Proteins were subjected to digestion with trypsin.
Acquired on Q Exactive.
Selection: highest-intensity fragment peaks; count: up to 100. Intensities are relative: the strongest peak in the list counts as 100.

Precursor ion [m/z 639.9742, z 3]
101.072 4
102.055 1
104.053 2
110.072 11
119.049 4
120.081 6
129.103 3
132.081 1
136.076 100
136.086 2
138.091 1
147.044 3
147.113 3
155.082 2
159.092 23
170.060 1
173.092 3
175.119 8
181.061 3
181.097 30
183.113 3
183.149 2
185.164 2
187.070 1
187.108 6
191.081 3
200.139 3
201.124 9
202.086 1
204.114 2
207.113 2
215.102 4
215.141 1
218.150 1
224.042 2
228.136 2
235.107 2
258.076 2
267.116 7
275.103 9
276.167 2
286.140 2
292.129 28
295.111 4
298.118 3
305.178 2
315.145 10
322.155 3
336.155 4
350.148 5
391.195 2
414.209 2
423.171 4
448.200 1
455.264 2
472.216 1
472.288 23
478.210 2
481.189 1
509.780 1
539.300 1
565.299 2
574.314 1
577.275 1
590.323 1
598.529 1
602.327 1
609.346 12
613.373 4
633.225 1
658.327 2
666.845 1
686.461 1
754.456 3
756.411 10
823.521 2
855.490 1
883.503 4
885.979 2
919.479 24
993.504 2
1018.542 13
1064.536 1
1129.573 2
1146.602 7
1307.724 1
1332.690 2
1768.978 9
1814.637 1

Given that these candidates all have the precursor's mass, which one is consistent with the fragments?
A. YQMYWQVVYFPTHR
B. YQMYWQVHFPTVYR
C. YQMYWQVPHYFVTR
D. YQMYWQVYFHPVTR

Option D. For the b and y ions, the match counts are 10 for A, 9 for B, 10 for C and 14 for D.

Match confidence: 99%
Peak labels: immonium Q at 101.072, immonium M at 104.053, immonium H at 110.072, immonium F at 120.081, immonium Y at 136.076, immonium W at 159.092, y(1)+ at 175.119, internal-VT-H2O at 183.113, internal-VT at 201.124, y(4)-NH3++ at 228.136, internal-MY-CO at 267.116, b(2)-NH3+ at 275.103, y(2)+ at 276.167, b(2)+ at 292.129, internal-MY at 295.111, y(5)++ at 305.178, internal-WQ at 315.145, internal-YW-CO at 322.155, internal-YW at 350.148, internal-QVY at 391.195, b(3)+ at 423.171, internal-YFH at 448.200, y(4)-NH3+ at 455.264, y(4)+ at 472.288, internal-YWQ at 478.210, internal-MYW at 481.189, y(8)++ at 509.780, y(9)-NH3++ at 565.299, internal-YWQV at 577.275, y(5)+ at 609.346, y(10)-NH3++ at 658.327, y(10)++ at 666.845, y(6)+ at 756.411, y(7)+ at 919.479, y(8)+ at 1018.542, y(9)-NH3+ at 1129.573, y(9)+ at 1146.602, y(10)+ at 1332.690